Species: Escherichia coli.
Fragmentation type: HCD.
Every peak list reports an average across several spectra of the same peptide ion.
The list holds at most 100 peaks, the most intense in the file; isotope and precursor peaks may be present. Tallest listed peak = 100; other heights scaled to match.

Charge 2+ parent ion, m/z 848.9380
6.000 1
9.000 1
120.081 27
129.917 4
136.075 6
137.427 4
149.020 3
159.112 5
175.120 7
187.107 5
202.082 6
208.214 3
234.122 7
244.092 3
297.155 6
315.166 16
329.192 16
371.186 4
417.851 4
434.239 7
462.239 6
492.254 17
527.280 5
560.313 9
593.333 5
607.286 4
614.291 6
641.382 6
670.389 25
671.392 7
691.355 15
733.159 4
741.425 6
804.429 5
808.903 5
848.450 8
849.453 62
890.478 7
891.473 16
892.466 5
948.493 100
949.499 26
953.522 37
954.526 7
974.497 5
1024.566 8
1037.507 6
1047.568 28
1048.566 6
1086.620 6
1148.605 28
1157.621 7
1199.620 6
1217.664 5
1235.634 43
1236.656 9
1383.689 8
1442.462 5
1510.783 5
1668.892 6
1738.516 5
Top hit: LSNFSTVGSLMGNLTR
ID confidence: high
PTMs: none
Matched intensity: 51%
Bonds covered: 10 of 15
Residues whose order the peaks leave open: L1-N3, G12-T15
Ion assignments: 120.08 F immonium, 175.12 y1, 202.08 internal-SN, 297.16 b3-H2O, 315.17 b3, 434.24 a4, 462.24 b4, 560.31 y5, 691.36 y6, 804.43 y7, 891.47 y8, 892.47 y8 13C, 948.49 y9, 949.50 y9 13C, 1047.57 y10, 1048.57 y10 13C, 1148.61 y11, 1235.63 y12, 1236.66 y12 13C